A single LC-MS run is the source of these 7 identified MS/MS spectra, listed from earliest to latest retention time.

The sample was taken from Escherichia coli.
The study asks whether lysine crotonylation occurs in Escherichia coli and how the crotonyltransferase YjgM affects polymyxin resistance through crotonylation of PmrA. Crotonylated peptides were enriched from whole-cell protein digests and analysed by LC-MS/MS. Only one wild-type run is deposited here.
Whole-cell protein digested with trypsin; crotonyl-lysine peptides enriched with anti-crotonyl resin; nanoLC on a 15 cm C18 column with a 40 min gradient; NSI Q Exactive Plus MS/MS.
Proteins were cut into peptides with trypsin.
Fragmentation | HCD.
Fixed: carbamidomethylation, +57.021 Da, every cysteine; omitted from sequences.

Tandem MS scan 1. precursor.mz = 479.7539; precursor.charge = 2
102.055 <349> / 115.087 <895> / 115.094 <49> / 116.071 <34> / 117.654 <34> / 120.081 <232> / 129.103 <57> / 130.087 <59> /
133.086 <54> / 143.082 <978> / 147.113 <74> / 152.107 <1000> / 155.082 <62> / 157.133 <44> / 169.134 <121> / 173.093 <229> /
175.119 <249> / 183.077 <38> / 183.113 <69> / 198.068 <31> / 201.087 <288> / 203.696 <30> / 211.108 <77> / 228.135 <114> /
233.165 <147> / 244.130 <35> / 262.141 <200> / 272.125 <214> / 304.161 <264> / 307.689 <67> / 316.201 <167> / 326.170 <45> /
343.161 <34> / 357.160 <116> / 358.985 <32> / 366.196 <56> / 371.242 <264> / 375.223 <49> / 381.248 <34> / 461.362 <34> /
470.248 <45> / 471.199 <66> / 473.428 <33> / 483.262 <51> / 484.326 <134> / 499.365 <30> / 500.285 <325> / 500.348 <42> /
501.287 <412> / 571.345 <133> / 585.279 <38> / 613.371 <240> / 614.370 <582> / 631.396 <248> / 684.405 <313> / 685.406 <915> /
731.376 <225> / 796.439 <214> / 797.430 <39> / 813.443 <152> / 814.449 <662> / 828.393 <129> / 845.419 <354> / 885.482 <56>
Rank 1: LNCK[Crotonyl]IDK
Assignment confidence: 90%
Other contenders: n/a
Peak identities:
| m/z | ion |
|---|---|
| 129.103 | y1-H2O |
| 130.087 | y1-NH3 |
| 147.113 | y1 |
| 211.108 | b2-NH3 |
| 228.135 | b2 |
| 244.130 | y2-H2O |
| 262.141 | y2 |
| 366.196 | y5^2+ |
| 375.223 | y3 |
| 571.345 | y4 |
| 731.376 | y5 |
| 828.393 | y6-NH3 |
| 845.419 | y6 |

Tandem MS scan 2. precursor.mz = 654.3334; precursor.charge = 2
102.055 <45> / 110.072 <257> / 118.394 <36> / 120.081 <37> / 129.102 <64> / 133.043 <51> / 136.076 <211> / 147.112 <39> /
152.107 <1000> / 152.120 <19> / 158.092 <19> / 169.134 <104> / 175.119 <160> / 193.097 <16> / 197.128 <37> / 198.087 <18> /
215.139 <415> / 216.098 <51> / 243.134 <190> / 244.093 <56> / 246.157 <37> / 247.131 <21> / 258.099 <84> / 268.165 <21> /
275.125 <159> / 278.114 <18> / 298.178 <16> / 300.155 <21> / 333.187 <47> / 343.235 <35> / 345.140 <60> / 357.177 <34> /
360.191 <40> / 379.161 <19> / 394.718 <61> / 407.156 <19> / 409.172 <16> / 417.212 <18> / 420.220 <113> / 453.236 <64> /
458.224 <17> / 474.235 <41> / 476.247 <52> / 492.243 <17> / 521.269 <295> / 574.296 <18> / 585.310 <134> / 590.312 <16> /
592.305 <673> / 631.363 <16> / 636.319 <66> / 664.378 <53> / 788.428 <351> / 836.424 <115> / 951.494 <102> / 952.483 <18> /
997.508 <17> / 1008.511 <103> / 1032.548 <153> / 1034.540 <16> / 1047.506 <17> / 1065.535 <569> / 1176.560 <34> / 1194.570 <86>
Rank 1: LEGGYK[Crotonyl]ATSSAR
Assignment confidence: 99%
Other contenders: n/a
Peak identities:
| m/z | ion |
|---|---|
| 102.055 | E immonium |
| 136.076 | Y immonium |
| 158.092 | y1-NH3 |
| 175.119 | y1 |
| 215.139 | a2 |
| 243.134 | b2 |
| 244.093 | internal EGG |
| 246.157 | y2 |
| 268.165 | internal K[Crotonyl]A |
| 278.114 | internal GGY |
| 300.155 | b3 |
| 333.187 | y3 |
| 357.177 | b4 |
| 360.191 | internal YK[Crotonyl] |
| 394.718 | y7^2+ |
| 407.156 | internal EGGY |
| 417.212 | internal GYK[Crotonyl] |
| 420.220 | y4 |
| 474.235 | internal GGYK[Crotonyl] |
| 476.247 | y8^2+ |
| 521.269 | y5 |
| 574.296 | y6-H2O |
| 592.305 | y6 |
| 788.428 | y7 |
| 951.494 | y8 |
| 1008.511 | y9 |
| 1065.535 | y10 |
| 1176.560 | y11-H2O |
| 1194.570 | y11 |

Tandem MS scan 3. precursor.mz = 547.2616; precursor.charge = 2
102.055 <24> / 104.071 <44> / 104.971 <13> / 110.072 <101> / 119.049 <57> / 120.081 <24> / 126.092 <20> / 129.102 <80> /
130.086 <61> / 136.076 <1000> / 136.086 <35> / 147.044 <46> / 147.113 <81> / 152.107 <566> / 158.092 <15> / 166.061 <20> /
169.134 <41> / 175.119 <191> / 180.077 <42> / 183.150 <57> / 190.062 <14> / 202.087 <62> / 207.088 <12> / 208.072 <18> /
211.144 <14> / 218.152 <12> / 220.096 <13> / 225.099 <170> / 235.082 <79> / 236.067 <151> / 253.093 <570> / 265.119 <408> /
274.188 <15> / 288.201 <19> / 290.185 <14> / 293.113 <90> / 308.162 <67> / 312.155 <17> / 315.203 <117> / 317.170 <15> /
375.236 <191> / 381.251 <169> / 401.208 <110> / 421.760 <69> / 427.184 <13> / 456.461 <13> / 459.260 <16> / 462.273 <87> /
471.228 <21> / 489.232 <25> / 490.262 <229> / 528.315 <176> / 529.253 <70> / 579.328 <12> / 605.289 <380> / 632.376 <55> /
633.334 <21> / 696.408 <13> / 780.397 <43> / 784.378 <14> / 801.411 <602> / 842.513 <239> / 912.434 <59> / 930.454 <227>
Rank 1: YEK[Crotonyl]DDSIR
Assignment confidence: 99%
Other contenders: n/a
Peak identities:
| m/z | ion |
|---|---|
| 102.055 | E immonium |
| 136.076 | Y immonium |
| 158.092 | y1-NH3 |
| 175.119 | y1 |
| 265.119 | a2 |
| 288.201 | y2 |
| 293.113 | b2 |
| 312.155 | internal K[Crotonyl]D |
| 375.236 | y3 |
| 401.208 | y6^2+ |
| 427.184 | internal K[Crotonyl]DD |
| 471.228 | b3-H2O |
| 489.232 | b3 |
| 490.262 | y4 |
| 605.289 | y5 |
| 784.378 | y6-NH3 |
| 801.411 | y6 |
| 912.434 | y7-H2O |
| 930.454 | y7 |

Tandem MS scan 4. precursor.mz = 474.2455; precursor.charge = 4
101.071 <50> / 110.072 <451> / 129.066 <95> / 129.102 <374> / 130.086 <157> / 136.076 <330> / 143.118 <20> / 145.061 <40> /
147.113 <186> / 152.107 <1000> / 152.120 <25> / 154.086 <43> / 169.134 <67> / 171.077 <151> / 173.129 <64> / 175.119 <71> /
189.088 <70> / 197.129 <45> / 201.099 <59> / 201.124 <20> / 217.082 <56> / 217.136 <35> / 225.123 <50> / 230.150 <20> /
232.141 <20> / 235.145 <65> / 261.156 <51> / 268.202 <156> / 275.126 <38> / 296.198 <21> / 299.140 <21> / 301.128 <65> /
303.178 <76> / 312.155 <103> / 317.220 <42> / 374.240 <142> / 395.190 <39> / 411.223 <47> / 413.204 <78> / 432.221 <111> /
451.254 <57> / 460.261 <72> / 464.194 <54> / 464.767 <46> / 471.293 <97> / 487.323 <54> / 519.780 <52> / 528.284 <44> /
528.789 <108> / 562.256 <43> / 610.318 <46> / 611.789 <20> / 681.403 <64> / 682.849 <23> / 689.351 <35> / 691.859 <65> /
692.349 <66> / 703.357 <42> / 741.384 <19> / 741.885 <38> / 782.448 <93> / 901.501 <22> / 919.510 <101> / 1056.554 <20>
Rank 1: TDK[Crotonyl]VYYHHTGHIGGIK
Assignment confidence: 99%
Other contenders: n/a
Peak identities:
| m/z | ion |
|---|---|
| 110.072 | H immonium |
| 129.102 | y1-H2O |
| 130.086 | y1-NH3 |
| 136.076 | Y immonium |
| 147.113 | y1 |
| 189.088 | a2 |
| 217.082 | b2 |
| 268.202 | internal K[Crotonyl]V-CO |
| 275.126 | internal HH |
| 296.198 | internal K[Crotonyl]V |
| 301.128 | internal YH |
| 312.155 | internal DK[Crotonyl] |
| 317.220 | y3 |
| 374.240 | y4 |
| 395.190 | b3-H2O |
| 411.223 | internal DK[Crotonyl]V |
| 413.204 | b3 |
| 451.254 | y9-H2O^2+ |
| 460.261 | y9^2+ |
| 464.194 | internal YYH |
| 487.323 | y5 |
| 519.780 | y10-H2O^2+ |
| 528.789 | y10^2+ |
| 610.318 | y11^2+ |
| 681.403 | y7 |
| 682.849 | y12-H2O^2+ |
| 691.859 | y12^2+ |
| 741.384 | y13^2+ |
| 782.448 | y8 |
| 901.501 | y9-H2O |
| 919.510 | y9 |

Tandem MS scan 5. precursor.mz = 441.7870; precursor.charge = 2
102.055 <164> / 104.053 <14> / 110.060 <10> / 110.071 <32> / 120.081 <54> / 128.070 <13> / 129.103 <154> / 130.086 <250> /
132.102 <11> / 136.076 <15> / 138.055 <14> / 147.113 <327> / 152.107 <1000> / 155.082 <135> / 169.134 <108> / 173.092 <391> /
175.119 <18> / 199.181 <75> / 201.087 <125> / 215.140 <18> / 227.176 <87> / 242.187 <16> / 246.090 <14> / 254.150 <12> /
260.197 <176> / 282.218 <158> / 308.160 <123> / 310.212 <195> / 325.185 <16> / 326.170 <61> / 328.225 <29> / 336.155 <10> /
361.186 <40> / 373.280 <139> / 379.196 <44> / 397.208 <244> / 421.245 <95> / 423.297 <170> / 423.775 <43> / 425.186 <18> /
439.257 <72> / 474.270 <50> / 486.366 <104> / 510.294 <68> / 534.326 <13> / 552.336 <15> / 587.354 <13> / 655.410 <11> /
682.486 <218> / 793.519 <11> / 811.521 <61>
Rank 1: AEK[Crotonyl]ILIK
Assignment confidence: 99%
Other contenders: n/a
Peak identities:
| m/z | ion |
|---|---|
| 102.055 | E immonium |
| 129.103 | y1-H2O |
| 130.086 | y1-NH3 |
| 147.113 | y1 |
| 173.092 | a2 |
| 199.181 | internal IL-CO |
| 201.087 | b2 |
| 227.176 | internal IL |
| 242.187 | y2-H2O |
| 260.197 | y2 |
| 282.218 | internal K[Crotonyl]I-CO |
| 308.160 | internal EK[Crotonyl]-H2O |
| 310.212 | internal K[Crotonyl]I |
| 326.170 | internal EK[Crotonyl] |
| 373.280 | y3 |
| 379.196 | b3-H2O |
| 397.208 | b3 |
| 421.245 | internal EK[Crotonyl]I-H2O |
| 423.297 | internal K[Crotonyl]IL |
| 439.257 | internal EK[Crotonyl]I |
| 486.366 | y4 |
| 510.294 | b4 |
| 552.336 | internal EK[Crotonyl]IL |
| 682.486 | y5 |
| 793.519 | y6-H2O |
| 811.521 | y6 |

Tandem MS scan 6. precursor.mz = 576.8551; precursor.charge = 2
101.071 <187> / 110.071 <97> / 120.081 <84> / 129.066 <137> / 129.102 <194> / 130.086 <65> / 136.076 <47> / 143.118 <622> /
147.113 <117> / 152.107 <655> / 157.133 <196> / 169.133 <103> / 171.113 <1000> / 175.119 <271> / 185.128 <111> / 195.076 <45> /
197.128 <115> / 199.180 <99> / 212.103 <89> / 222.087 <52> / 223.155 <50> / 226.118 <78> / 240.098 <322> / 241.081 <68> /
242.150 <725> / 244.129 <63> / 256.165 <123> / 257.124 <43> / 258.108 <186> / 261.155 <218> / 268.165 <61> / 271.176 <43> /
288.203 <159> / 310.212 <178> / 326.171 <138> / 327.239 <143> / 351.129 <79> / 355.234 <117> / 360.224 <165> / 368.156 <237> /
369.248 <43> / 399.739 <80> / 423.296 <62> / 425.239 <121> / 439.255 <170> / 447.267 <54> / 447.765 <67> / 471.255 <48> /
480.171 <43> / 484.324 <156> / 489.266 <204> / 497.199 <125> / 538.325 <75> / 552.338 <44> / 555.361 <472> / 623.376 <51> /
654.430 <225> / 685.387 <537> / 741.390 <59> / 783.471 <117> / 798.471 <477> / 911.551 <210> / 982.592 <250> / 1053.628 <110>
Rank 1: VAALIK[Crotonyl]EVNK
Assignment confidence: 99%
Other contenders: n/a
Peak identities:
| m/z | ion |
|---|---|
| 129.102 | y1-H2O |
| 130.086 | y1-NH3 |
| 143.118 | a2 |
| 147.113 | y1 |
| 157.133 | internal AL-CO |
| 171.113 | b2 |
| 185.128 | internal AL |
| 242.150 | b3 |
| 244.129 | y2-NH3 |
| 256.165 | internal AAL |
| 261.155 | y2 |
| 310.212 | internal IK[Crotonyl] |
| 326.171 | internal K[Crotonyl]E |
| 327.239 | a4 |
| 355.234 | b4 |
| 360.224 | y3 |
| 369.248 | internal AALI |
| 399.739 | y6^2+ |
| 423.296 | internal LIK[Crotonyl] |
| 425.239 | internal K[Crotonyl]EV |
| 439.255 | internal IK[Crotonyl]E |
| 447.765 | y7-NH3^2+ |
| 471.255 | y4-H2O |
| 489.266 | y4 |
| 538.325 | internal IK[Crotonyl]EV |
| 552.338 | internal LIK[Crotonyl]E |
| 685.387 | y5 |
| 798.471 | y6 |
| 911.551 | y7 |
| 982.592 | y8 |
| 1053.628 | y9 |

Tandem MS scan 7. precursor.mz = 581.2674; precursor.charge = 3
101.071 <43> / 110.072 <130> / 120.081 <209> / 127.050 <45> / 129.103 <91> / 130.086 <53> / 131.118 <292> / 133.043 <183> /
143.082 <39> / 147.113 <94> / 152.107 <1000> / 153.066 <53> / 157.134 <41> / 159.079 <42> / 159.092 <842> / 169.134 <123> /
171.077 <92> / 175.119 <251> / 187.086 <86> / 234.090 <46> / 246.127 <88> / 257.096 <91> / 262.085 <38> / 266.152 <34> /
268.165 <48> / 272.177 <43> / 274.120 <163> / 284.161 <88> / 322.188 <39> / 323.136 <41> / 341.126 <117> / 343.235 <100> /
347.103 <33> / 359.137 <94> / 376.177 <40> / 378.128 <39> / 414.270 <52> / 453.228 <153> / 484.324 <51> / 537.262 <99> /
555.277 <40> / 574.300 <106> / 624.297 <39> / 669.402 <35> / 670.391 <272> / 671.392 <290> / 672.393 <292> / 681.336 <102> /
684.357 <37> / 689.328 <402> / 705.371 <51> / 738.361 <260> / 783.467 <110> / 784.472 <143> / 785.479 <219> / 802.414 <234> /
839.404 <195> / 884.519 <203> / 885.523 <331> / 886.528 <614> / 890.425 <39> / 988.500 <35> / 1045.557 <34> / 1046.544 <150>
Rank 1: ETQK[Crotonyl]STCTGVEMFR
Assignment confidence: 90%
Other contenders: n/a
Peak identities:
| m/z | ion |
|---|---|
| 101.071 | Q immonium |
| 120.081 | F immonium |
| 133.043 | C(cam) immonium |
| 175.119 | y1 |
| 322.188 | y2 |
| 453.228 | y3 |
| 537.262 | b4-H2O |
| 555.277 | b4 |
| 624.297 | b5-H2O |
| 681.336 | y5 |
| 738.361 | y6 |
| 839.404 | y7 |